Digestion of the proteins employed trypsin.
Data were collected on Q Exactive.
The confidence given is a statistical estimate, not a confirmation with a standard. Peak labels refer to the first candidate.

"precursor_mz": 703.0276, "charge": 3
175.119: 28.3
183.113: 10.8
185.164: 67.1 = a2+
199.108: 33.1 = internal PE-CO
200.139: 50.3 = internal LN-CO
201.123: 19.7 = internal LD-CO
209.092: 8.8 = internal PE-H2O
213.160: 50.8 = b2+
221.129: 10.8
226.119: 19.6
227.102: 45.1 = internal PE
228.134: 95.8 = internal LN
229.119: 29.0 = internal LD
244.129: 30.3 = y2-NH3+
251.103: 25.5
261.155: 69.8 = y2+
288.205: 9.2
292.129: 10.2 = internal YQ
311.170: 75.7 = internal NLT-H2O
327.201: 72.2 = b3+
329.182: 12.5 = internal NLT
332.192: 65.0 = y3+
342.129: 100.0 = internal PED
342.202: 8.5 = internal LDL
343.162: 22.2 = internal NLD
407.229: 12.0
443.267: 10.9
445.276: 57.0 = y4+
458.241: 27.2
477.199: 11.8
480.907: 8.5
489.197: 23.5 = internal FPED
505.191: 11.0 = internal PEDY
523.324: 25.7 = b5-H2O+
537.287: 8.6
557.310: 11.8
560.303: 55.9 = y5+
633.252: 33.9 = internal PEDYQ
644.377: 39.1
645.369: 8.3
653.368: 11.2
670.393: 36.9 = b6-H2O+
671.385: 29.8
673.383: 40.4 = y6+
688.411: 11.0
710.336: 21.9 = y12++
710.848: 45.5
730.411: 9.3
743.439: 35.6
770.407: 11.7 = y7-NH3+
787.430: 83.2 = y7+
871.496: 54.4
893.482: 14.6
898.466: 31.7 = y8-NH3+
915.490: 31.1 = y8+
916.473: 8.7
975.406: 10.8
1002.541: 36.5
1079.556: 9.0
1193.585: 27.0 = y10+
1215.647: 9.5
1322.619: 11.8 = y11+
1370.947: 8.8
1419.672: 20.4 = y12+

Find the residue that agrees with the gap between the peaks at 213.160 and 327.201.
It works out to 114.041, which fits asparagine (N) (residue mass 114.043).

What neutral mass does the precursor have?
M = (m/z − 1.00728) × 3 = 2106.061 Da.

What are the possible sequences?
VLNLTFPEDYQNLDLANK (high, 99%)

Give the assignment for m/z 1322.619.
The m/z 1322.619 peak is y11+, meaning the last 11 residues (EDYQNLDLANK), charge 1+.

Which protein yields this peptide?
Trigger factor (tig, Q9I2U2), residues 212 to 229.

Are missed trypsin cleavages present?
No missed sites.

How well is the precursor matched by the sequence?
Error in ppm: -1.1 (calculated m/z 703.0284).